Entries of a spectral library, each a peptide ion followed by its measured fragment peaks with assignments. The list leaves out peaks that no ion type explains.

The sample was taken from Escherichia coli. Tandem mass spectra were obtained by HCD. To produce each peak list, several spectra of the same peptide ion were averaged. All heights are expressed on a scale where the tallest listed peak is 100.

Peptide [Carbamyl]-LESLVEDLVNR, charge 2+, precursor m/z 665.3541
102.056 9 immonium E
129.103 44 a1
157.098 51 b1
173.129 7 int SL-CO
175.120 15 y1
185.165 5 int LV-CO
199.072 8 int ES-H2O
201.124 9 int SL
213.160 4 int LV
217.082 4 int ES
229.119 4 int VE
286.141 27 b2
289.162 17 y2
300.192 2 int SLV
312.156 24 int ESL-H2O
330.167 7 int ESL
345.179 5 a3
355.162 73 b3-H2O
371.203 3 y3-NH3
373.173 23 b3
388.231 13 y3
429.235 3 int ESLV
457.230 4 int LVED
468.246 32 b4-H2O
484.288 3 y4-NH3
486.257 10 b4
501.316 30 y4
585.326 5 b5
616.343 27 y5
727.374 5 y6-H2O
728.363 4 y6-NH3
745.385 69 y6
827.429 4 y7-NH3
844.454 100 y7
957.537 19 y8
1044.570 34 y9
1155.602 4 b10
1173.611 12 y10
Assignment confidence: 0.99

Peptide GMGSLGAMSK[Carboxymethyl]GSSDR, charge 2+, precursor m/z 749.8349
104.053 13 immonium M
158.092 5 y1-NH3
161.074 25 a2
175.119 100 y1
189.070 45 b2
242.149 14 int LGA
246.090 29 b3
305.127 6 a4
315.111 27 b4-H2O
315.164 13 int GSLG
329.184 5 int SLGA
333.123 28 b4
377.174 6 y3
428.197 24 b5-H2O
446.210 8 b5
464.209 12 y4
521.232 67 y5
556.252 7 b7-H2O
646.805 5 y13-H2O++
689.323 7 y6-H2O
705.324 6 b8
707.339 6 y6
1035.440 5 b11
1166.544 15 y11
1310.591 17 y13
Assignment confidence: 0.99

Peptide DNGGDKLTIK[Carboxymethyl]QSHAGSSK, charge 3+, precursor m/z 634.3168
147.113 22 y1
216.134 5 y2-H2O
234.144 15 y2
321.177 7 y3
378.198 18 y4
392.682 6 b8-NH3++
449.235 27 y5
586.293 24 y6
595.974 100 y17+++
614.812 7 b11++
628.312 53 p-H2O+++
655.315 6 y7-H2O
673.325 46 y7
683.298 7 b7-NH3
726.859 6 b13++
762.377 5 b14++
762.884 6 b14++ isotope
783.374 10 b8-H2O
784.354 25 b8-NH3
801.384 39 b8
825.399 5 b16-H2O++
827.438 7 y16-H2O++
834.404 5 b16++
868.915 6 b17-H2O++
877.920 6 b17++
893.462 7 y17++
897.431 7 b9-NH3
1100.572 5 b10
Assignment confidence: 0.99

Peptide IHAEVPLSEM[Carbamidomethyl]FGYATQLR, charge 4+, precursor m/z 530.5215
158.092 9 y1-NH3
173.092 6 int AT
173.129 11 int LS-CO
175.119 41 y1
183.113 5 int LS-H2O
183.149 26 int PL-CO
189.087 6 int SE-CO
197.128 7 int VP
201.087 10 int AE
201.123 11 int LS
209.104 14 int HA
211.144 11 int PL
217.082 10 int SE
223.156 13 a2
226.119 5 b4++
230.113 6 int TQ
251.150 93 b2
271.177 8 y2-NH3
288.203 35 y2
298.177 8 int PLS
320.135 8 int HAE-H2O
322.187 46 b3
324.181 7 b6++
338.146 16 int HAE
399.235 14 y3-NH3
416.262 46 y3
423.236 11 a4
427.220 7 int PLSE
437.214 22 int HAEV
451.230 100 b4
502.258 7 y17++++
517.310 46 y4
522.305 20 a5
532.287 7 b5-H2O
550.299 91 b5
570.336 7 y5-H2O
588.347 37 y5
751.410 36 y6
790.424 7 y7-H2O
808.430 18 y7
955.501 22 y8
Assignment confidence: 0.85
Could also be: IHAEVPLSE[Carbamidomethyl]MFGYATQLR (confidence 0.10)